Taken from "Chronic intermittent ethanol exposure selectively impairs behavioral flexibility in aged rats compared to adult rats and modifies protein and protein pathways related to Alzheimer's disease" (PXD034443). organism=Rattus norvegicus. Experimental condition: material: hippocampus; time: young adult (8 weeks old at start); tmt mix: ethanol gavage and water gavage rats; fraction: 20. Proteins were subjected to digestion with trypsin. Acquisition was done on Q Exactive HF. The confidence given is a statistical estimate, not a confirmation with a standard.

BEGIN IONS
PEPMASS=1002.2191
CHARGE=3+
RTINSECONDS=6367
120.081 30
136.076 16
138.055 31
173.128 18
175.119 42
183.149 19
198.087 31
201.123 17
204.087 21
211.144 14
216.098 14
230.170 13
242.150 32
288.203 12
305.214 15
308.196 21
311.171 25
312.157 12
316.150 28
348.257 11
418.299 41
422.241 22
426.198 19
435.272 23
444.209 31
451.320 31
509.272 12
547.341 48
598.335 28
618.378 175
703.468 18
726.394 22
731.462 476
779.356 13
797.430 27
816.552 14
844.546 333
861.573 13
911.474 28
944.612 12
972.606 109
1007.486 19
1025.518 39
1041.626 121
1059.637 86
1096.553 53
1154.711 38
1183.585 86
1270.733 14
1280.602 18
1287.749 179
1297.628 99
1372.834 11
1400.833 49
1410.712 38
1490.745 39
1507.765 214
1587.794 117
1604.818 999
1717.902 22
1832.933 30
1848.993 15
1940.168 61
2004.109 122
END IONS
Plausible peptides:
- [+304.2071]-LEALLQSIDLPPLNSANNAQYFLR (prob. 0.99)
Modifications: a TMTpro tag on the N-terminus; Chemical formula: C130[13C]7H219N33[15N]2O40; Precursor mass error: +0.0 ppm; Matched intensity: 91%; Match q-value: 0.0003; Precursor neutral mass: 3003.635 Da; Stretches of unproven order: none
Matched peaks: 1604.818 (y14), 731.462 (b4), 844.546 (b5), 1507.765 (y13), 1287.749 (b9), 618.378 (b3), 1041.626 (b7-H2O), 1587.794 (y14-NH3), 972.606 (b6), 1297.628 (y11), 1059.637 (b7), 1183.585 (y10), 1096.553 (y9), 1400.833 (b10), 547.341 (b2), 175.119 (y1), 418.299 (b1), 1025.518 (y8), 1490.745 (y13-NH3), 1410.712 (y12), 1154.711 (b8-H2O), 242.150 (int. LQ), 444.209 (int. QSID), 198.087 (int. QS-H2O), 1832.933 (y16), 120.081 (immonium F), 598.335 (y4), 316.150 (int. SID), 911.474 (y7), 797.430 (y6), 435.272 (y3), 726.394 (y5), 422.241 (int. PPLN), 1717.902 (y15), 308.196 (int. LPP), 183.149 (int. LP-CO), 1280.602 (y11-NH3), 703.468 (a4), 173.128 (int. SI-CO), 201.123 (int. SI), 136.076 (immonium Y), 305.214 (whole tag), 211.144 (int. LP), 1270.733 (b9-NH3), 216.098 (int. QS), 816.552 (a5), 944.612 (a6), 509.272 (int. PPLNS), 288.203 (y2), 1372.834 (a10)